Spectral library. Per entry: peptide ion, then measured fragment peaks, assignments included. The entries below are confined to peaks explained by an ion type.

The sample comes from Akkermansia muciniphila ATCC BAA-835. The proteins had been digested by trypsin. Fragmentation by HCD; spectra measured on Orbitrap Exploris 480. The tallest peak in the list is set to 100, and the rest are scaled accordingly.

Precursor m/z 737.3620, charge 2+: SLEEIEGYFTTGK
102.055 / 14 [Imm-E]
120.081 / 17 [Imm-F]
129.102 / 27 [y1-H2O]
136.076 / 13 [Imm-Y]
147.113 / 10 [y1]
173.128 / 100 [a2]
201.124 / 55 [b2]
204.135 / 11 [y2]
305.182 / 18 [y3]
330.166 / 24 [b3]
372.176 / 9 [int. LEE]
406.230 / 25 [y4]
459.209 / 29 [b4]
553.301 / 24 [y5]
716.360 / 10 [y6]
773.384 / 47 [y7]
884.417 / 12 [y8-H2O]
902.427 / 59 [y8]
1015.512 / 30 [y9]
1144.552 / 21 [y10]
1145.556 / 21 [y10 iso1]
1273.598 / 17 [y11]
1274.605 / 21 [y11 iso1]
Probability correct: 0.99

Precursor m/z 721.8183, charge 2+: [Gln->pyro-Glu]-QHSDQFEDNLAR
110.071 / 27 [Imm-H]
175.119 / 23 [y1]
221.103 / 43 [a2]
246.157 / 13 [y2]
249.098 / 100 [b2]
336.131 / 45 [b3]
433.145 / 14 [b4-H2O]
451.157 / 53 [b4]
468.183 / 26 [int. HSDQ]
473.283 / 36 [y4]
551.219 / 11 [a5]
561.207 / 13 [b5-H2O]
579.215 / 55 [b5]
588.310 / 35 [y5]
712.808 / 39 [parent-H2O(2+)]
713.305 / 49 [parent-NH3(2+)]
717.353 / 60 [y6]
726.284 / 17 [b6]
864.422 / 83 [y7]
975.454 / 32 [y8-NH3]
992.479 / 39 [y8]
1107.506 / 38 [y9]
1177.512 / 13 [y10-NH3]
1194.538 / 74 [y10]
Probability correct: 0.99

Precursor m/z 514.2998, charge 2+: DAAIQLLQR
101.071 / 3 [Imm-Q]
157.133 / 12 [int. AI-CO]
159.076 / 25 [a2]
175.119 / 19 [y1]
185.128 / 5 [int. AI]
187.071 / 51 [b2]
242.150 / 6 [int. IQ]
258.108 / 56 [b3]
286.151 / 5 [y2-NH3]
303.178 / 12 [y2]
313.186 / 4 [int. AIQ]
343.196 / 4 [a4]
355.234 / 3 [int. IQL]
371.192 / 8 [b4]
416.261 / 18 [y3]
499.249 / 3 [b5]
529.346 / 41 [y4]
640.377 / 17 [y5-NH3]
657.404 / 100 [y5]
770.489 / 40 [y6]
824.497 / 2 [y7-NH3]
841.525 / 26 [y7]
Probability correct: 0.99